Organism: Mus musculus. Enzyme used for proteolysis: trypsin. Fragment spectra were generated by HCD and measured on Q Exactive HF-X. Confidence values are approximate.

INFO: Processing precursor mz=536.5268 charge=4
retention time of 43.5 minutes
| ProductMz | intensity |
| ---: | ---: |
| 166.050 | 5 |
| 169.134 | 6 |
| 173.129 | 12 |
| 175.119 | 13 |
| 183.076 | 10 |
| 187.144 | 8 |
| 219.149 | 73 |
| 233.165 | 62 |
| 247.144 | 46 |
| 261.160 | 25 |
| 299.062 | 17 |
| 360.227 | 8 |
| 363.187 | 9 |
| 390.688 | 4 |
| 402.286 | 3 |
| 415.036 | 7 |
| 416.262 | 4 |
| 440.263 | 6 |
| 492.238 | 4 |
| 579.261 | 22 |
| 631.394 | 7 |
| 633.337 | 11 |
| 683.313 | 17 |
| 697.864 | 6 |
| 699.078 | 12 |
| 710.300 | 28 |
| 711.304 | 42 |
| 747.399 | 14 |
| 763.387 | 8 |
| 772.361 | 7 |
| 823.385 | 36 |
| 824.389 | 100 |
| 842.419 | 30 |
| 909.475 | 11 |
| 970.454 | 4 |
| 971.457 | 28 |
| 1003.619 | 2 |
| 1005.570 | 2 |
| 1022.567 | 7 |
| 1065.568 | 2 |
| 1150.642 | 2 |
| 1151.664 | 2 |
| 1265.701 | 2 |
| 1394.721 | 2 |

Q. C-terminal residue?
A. K = lysine.

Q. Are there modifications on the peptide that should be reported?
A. None.

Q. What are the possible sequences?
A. FLAQGTMEDKIYDRQVTK
Estimated confidence: 0.99

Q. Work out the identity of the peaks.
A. a2 233.165; b2 261.160; y5 631.394; y10^2 633.337; y11^2 697.864; y12^2 763.387; y14^2 842.419; y7 909.475; y8 1022.567; y9 1150.642; y10 1265.701; y11 1394.721
Apparently also in the isolation window: VFLMSESEK (2+, m/z 535.27): b2 247.144; b3 360.227; y3 363.187; y5 579.261; y6 710.300; y7 823.385; y8 970.454